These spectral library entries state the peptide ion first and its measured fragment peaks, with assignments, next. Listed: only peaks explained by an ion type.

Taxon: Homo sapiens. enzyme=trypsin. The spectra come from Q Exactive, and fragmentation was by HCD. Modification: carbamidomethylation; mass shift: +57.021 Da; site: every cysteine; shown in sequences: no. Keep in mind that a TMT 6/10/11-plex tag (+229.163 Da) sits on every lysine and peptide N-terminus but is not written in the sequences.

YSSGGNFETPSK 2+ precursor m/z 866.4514
120.081 3 (imm(F)); 230.170 100 (whole tag); 365.238 11 (a_1); 376.275 26 (y_1); 393.233 21 (b_1); 445.298 2 (y_2-H2O)
452.270 6 (a_2); 463.307 4 (y_2); 480.266 10 (b_2); 539.302 4 (a_3); 560.360 59 (y_3); 567.296 8 (b_3)
624.317 6 (b_4); 661.409 17 (y_4); 681.342 7 (b_5); 767.386 7 (a_6); 790.453 6 (y_5); 795.383 20 (b_6)
857.449 4 (parent-H2O++); 914.456 6 (a_7); 937.521 6 (y_6); 942.456 11 (b_7); 1043.506 7 (a_8); 1071.495 22 (b_8)
1154.520 2 (b_9-H2O); 1165.611 3 (y_9); 1172.537 16 (b_9); 1339.671 3 (y_11)
Confidence in the match: almost certain, 99%